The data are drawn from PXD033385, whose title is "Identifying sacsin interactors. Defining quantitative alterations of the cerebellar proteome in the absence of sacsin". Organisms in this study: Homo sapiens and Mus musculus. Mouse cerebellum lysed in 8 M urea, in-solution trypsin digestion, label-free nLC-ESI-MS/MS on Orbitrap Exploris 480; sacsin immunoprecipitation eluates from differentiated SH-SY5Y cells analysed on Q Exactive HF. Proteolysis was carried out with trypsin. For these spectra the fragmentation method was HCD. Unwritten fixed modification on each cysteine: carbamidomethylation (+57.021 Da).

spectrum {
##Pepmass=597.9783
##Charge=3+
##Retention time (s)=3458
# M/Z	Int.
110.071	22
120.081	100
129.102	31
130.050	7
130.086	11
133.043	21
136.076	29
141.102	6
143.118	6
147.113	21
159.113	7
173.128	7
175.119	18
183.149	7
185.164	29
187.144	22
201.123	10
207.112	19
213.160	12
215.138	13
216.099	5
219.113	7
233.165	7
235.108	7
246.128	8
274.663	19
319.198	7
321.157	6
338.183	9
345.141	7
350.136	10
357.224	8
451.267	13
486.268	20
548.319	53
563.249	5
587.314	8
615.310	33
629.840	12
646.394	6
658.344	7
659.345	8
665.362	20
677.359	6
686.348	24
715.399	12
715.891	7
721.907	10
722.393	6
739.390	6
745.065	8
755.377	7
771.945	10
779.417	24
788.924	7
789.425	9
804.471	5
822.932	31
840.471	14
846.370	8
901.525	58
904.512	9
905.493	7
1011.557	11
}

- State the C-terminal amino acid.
  K (lysine).

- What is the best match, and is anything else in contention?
  FSDLAAELRNQLDTAK
Certainty: confident, 99%

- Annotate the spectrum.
  120.08: immonium F, 129.10: y1-H2O, 130.09: y1-NH3, 147.11: y1, 201.12: y2-NH3, 207.11: a2, 235.11: b2, 319.20: y3, 350.14: b3, 629.84: y11^2, 658.34: y6-NH3, 665.36: y12^2, 721.91: y13^2, 779.42: y14^2, 822.93: y15^2

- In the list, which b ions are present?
  b2 and b3.

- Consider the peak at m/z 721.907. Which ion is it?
  m/z 721.907, ion y13^2, the last 13 residues (LAAELRNQLDTAK), charge 2+.

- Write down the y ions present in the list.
  y1, y3, y11, y12, y13, y14 and y15.

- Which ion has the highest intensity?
  m/z 120.081: immonium F, the immonium ion of phenylalanine.